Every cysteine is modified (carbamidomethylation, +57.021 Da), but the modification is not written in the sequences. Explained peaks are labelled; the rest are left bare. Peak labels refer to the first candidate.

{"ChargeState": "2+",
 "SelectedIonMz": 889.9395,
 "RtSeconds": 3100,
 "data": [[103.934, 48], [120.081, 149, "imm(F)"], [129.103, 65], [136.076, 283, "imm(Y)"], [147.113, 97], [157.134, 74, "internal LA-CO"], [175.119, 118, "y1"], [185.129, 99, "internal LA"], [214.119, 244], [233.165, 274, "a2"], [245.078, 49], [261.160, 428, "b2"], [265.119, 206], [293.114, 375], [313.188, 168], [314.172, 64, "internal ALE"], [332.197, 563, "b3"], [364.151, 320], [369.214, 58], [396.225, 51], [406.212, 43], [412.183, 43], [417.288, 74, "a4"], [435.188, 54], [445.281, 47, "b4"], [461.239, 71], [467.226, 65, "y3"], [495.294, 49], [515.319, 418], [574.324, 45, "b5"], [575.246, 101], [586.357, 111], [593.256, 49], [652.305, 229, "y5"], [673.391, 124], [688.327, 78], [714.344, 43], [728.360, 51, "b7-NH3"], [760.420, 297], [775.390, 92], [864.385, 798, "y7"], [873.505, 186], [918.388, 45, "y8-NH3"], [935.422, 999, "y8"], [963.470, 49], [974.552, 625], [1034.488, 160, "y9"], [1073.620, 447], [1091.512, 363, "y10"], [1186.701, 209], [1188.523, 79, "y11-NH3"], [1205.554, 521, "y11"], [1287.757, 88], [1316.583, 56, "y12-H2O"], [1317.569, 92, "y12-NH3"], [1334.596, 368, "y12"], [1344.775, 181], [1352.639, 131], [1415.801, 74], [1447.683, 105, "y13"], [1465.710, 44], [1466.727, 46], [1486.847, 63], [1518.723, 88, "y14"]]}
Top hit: FLALENGVAPDNAYER (0.99)
Modifications: none; Molecular formula: C79H119N21O26; Error: +0.5 ppm; Backbone bonds with an ion: 11 of 15; Precursor neutral mass: 1777.864 Da; Order not fixed by the main ion series: F1-L2, P10-D11, N12-A13, Y14-E15
Looks chimeric with: YEAAGTLVTLSSAPTAVK (2+, m/z 889.98): 147.11 = y1, 293.11 = b2, 364.15 = b3, 435.19 = b4, 515.32 = y5, 586.36 = y6, 593.26 = b6, 673.39 = y7, 760.42 = y8, 873.51 = y9, 974.55 = y10, 1073.62 = y11, 1186.70 = y12, 1287.76 = y13, 1344.78 = y14, 1486.85 = y16

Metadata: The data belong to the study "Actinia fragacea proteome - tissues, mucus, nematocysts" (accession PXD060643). Sample species: Actinia fragacea. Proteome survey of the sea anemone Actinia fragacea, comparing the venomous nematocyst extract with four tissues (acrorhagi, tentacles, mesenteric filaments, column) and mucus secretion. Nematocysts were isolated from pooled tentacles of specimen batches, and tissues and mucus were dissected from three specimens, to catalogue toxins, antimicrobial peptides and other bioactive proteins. Proteins were cut into peptides with trypsin. How were the spectra acquired? On Q Exactive HF, using HCD.